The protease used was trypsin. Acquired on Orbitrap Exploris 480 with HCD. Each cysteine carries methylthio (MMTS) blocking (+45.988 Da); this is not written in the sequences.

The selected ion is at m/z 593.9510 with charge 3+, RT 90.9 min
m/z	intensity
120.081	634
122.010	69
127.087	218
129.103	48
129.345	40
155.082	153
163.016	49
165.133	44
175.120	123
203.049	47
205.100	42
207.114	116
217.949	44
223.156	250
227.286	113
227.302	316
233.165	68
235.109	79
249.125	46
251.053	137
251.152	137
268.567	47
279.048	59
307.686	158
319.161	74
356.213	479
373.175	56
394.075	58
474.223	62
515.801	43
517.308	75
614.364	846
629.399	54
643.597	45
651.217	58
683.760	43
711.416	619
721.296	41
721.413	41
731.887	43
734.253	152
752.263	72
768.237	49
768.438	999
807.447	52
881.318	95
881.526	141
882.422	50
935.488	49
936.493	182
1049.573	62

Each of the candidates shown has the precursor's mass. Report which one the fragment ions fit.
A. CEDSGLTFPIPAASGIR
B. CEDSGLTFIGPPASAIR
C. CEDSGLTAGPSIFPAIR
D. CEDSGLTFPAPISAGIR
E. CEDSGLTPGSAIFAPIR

B, which is CEDSGLTFIGPPASAIR. For the b and y ions, the match counts are 6 for A, 12 for B, 5 for C, 6 for D and 5 for E.

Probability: 0.99
Assignments: 175.120 -> y_1; 517.308 -> y_5; 614.364 -> y_6; 307.686 -> y_6++; 711.416 -> y_7; 356.213 -> y_7++; 768.438 -> y_8; 881.526 -> y_9; 279.048 -> b_2; 394.075 -> b_3; 651.217 -> b_6; 752.263 -> b_7; 734.253 -> b_7-H2O; 881.318 -> b_8-H2O; 122.010 -> a_1; 251.053 -> a_2; 127.087 -> internal GP-CO; 155.082 -> internal GP; 249.125 -> internal TF; 373.175 -> internal DSGL; 120.081 -> imm. F